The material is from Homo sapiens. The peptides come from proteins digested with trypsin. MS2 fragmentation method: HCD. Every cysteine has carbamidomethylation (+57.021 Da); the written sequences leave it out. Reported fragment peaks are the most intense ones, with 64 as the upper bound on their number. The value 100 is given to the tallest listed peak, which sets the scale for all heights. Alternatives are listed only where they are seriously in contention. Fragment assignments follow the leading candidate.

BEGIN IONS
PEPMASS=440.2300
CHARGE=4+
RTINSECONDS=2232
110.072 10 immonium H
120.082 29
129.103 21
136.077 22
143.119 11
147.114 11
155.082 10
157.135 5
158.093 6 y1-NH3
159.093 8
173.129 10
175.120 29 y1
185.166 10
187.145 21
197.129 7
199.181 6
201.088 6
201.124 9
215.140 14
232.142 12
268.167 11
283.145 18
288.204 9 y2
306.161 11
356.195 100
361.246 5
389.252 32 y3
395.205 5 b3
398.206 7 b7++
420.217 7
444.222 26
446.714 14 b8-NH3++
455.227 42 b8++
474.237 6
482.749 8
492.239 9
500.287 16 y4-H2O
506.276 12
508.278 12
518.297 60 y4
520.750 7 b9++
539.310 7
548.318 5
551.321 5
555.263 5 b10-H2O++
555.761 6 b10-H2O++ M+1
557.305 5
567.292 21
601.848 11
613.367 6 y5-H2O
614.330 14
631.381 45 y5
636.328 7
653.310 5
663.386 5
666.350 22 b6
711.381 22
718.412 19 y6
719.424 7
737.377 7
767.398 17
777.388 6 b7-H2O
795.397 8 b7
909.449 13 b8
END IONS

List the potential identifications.
KEHISAENMSLETLR
Match probability: 0.90
Other possibilities: -

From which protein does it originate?
DNA repair protein XRCC4 (XRCC4, Q13426), residues 311 to 325.